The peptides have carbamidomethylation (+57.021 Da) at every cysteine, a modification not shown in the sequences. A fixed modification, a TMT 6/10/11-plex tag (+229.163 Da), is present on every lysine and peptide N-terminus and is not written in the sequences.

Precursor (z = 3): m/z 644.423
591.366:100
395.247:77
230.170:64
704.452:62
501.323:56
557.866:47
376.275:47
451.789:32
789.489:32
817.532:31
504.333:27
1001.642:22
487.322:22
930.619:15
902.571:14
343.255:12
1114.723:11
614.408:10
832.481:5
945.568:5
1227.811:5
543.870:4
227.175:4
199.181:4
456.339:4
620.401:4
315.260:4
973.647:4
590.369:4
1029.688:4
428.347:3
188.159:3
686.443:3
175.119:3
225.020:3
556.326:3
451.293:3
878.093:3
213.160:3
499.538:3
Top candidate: KSDIVLLLSQK (99%)
Modified residues: only the fixed ones
Matched intensity: 89%
Cleavages seen: 8 of 10
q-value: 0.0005
Protein match: Tyrosine-protein kinase Fer (FER, P16591)
Species: Homo sapiens
Neutral mass: 1930.247 Da
Interpreted peaks: {"199.181": "int(LL-CO)", "213.160": "int(IV)", "227.175": "int(LL)", "230.170": "cleaved tag", "376.275": "y1", "395.247": "b3²⁺", "451.789": "b4²⁺", "501.323": "b5²⁺", "504.333": "y2", "557.866": "b6²⁺", "591.366": "y3", "614.408": "b7²⁺", "620.401": "y9-H2O²⁺", "686.443": "y4-H2O", "704.452": "y4", "789.489": "b3", "817.532": "y5", "902.571": "b4", "930.619": "y6", "973.647": "a5", "1001.642": "b5", "1029.688": "y7", "1114.723": "b6", "1227.811": "b7"}

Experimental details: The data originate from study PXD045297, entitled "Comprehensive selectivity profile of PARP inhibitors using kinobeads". Material from Homo sapiens was analysed. Sample details: material: lysate mix of HEK293, K-562, HepG2 cells and placenta; method: kinobeads pull-down, TMT labelled. Protease: trypsin.